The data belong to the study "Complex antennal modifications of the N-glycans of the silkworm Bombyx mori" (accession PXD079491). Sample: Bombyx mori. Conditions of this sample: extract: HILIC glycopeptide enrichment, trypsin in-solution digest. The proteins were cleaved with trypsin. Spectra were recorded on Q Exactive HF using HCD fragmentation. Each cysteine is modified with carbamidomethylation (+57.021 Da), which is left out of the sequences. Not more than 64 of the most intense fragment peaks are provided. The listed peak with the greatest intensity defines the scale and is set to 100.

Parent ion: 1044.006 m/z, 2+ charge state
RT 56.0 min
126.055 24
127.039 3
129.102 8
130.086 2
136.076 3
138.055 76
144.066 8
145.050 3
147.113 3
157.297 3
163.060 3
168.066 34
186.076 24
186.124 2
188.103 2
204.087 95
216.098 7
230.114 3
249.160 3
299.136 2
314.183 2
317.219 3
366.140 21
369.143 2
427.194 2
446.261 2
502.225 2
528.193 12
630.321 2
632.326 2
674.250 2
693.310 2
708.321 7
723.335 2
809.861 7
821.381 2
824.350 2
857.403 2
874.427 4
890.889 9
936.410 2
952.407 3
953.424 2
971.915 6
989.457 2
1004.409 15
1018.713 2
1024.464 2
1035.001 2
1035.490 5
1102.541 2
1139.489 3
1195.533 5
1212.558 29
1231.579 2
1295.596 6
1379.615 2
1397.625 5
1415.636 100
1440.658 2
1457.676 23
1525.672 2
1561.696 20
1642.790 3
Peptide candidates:
#1 NTTQGKPEELDQNGEEGIK	90%
Mods: none
Monoisotopic mass: 2085.9815 Da
Bond coverage: 12 of 18
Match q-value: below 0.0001
Precursor neutral mass: 2085.997 Da
Residues whose order the peaks leave open: N1-T2, T3-Q4, P7-E8, Q12-N13, G14-E15, G17-I18
Ions assigned:
129.102 y1-H2O
130.086 y1-NH3
147.113 y1
188.103 a2
216.098 b2
299.136 b3-H2O
317.219 y3
427.194 b4-H2O
446.261 y4
502.225 b5
630.321 b6
632.326 y6
857.403 y8-NH3
874.427 y8
989.457 y9
1035.001 p-H2O^2
1035.490 p-NH3^2
1102.541 y10
1231.579 y11
1440.658 y13-NH3
1457.676 y13
1642.790 y15